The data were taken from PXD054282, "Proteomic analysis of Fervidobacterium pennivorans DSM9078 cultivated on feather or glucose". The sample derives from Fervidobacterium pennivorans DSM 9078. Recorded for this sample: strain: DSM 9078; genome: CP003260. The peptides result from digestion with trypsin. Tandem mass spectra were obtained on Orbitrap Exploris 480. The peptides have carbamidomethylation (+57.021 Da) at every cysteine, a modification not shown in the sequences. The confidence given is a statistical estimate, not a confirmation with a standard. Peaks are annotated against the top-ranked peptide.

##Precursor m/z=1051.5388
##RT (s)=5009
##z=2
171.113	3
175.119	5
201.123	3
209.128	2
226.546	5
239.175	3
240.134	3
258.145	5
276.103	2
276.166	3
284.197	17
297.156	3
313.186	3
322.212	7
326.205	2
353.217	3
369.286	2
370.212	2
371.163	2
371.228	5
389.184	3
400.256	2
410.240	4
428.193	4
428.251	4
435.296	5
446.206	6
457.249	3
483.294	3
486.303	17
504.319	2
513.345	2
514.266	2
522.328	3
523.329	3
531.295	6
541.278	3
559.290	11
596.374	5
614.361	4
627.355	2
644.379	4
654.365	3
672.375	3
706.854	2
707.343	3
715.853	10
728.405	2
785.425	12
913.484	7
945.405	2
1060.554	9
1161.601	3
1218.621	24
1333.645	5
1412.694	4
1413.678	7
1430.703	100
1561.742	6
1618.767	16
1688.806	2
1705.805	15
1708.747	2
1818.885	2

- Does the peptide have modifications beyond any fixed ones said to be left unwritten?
  The answer is no.

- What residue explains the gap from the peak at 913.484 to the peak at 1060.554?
  Gap of 147.070 observed, consistent with residue mass 147.068 for phenylalanine (F).

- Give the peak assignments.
  175.119: y1 | 276.166: y2 | 486.303: y4 | 614.361: y5 | 728.405: y6 | 785.425: y7 | 913.484: y8 | 1060.554: y9 | 1161.601: y10 | 1218.621: y11 | 1333.645: y12 | 1430.703: y13 | 715.853: y13 2+ | 1561.742: y14 | 1618.767: y15 | 1705.805: y16 | 1818.885: y17 | 171.113: b2 | 284.197: b3 | 672.375: b7 | 1412.694: y13-H2O | 1413.678: y13-NH3 | 706.854: y13-H2O 2+ | 707.343: y13-NH3 2+ | 523.329: b6-H2O | 654.365: b7-H2O | 644.379: a7 | 201.123: internal LS | 240.134: internal LSG-H2O | 258.145: internal LSG | 276.103: internal SGM | 371.228: internal GILS | 389.184: internal LSGM

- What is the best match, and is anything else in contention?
  LGILSGMPDGTFQGNQPLTR
Conf.: near certain

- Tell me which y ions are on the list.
  y1, y2, y4, y5, y6, y7, y8, y9, y10, y11, y12, y13, y14, y15, y16 and y17.

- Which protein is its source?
  S-layer protein (Ferpe_1133, H9UCJ1), residues 42 to 61.